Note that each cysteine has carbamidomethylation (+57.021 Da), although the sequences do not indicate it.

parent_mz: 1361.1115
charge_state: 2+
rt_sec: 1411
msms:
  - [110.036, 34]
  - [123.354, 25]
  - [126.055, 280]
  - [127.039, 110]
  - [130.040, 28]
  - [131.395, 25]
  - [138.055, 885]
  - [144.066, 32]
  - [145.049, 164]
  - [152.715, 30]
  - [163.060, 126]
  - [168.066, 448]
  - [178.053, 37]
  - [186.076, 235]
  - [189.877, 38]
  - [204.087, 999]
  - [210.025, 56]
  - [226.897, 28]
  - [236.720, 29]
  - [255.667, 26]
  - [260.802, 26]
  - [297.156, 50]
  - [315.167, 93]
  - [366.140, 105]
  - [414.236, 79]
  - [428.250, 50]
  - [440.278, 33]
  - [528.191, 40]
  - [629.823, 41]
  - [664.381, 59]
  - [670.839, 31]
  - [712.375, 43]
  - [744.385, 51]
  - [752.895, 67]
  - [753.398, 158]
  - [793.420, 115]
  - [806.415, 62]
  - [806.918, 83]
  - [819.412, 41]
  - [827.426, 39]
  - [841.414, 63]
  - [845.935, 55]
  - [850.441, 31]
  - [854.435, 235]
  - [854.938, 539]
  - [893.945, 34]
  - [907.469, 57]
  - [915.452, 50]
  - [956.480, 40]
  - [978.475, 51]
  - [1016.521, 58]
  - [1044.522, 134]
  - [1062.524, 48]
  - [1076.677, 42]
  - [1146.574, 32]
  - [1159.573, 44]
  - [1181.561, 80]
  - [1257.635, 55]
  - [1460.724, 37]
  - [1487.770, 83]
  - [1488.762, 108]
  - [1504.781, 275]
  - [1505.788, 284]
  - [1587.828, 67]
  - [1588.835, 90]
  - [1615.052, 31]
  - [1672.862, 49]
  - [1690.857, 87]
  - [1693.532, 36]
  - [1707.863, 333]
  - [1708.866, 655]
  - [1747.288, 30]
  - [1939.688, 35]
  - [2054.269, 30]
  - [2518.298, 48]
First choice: VSQVLHEGGHN(+1216.42)VTK [highly likely, 90%]
Molecular formula: C110H181N23O56
Share of listed intensity explained: 63%
Cleavages seen: 9 of 13
Neutral mass: 2720.208 Da
Order taken from the database: V1-Q3, N11-V12, T13-K14
What each peak is:
oxonium HexNAc fragment: 138.055
oxonium HexNAc fragment: 144.066
oxonium HexNAc-2H2O: 168.066
oxonium HexNAc-H2O: 186.076
oxonium HexNAc: 204.087
b3-H2O: 297.156
b3: 315.167
oxonium HexHexNAc: 366.140
b4: 414.236
internal SQVL: 428.250
oxonium Hex2HexNAc: 528.191
b6: 664.381
b13-H2O++: 670.839
y7: 712.375
Y0++: 752.895
b7: 793.420
y8: 841.414
b8: 850.441
Y1++: 854.435
b9: 907.469
y9: 978.475
a10: 1016.521
b10: 1044.522
b12: 1257.635
Y0: 1504.781
Y0 iso1: 1505.788
Y1: 1707.863
Y1 iso1: 1708.866

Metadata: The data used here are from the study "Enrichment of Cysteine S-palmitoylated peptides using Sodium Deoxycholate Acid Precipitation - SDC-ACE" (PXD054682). The study covers Acyrthosiphon pisum and Mus musculus. Conditions of this sample: material: tissue membrane protein fraction (pooled TMT mix of six tissues); tmt channels: kidney, heart, brain, liver, brown adipose tissue, white adipose tissue (2 replicates each), tissue mixture; extract: SDC-ACE enriched de-palmitoylated peptides; method: TMTpro labelling, high pH RP fractionation, Orbitrap Exploris 480, HCD; fraction: high pH fraction 03. The sample was digested using trypsin. Fragmentation method: HCD.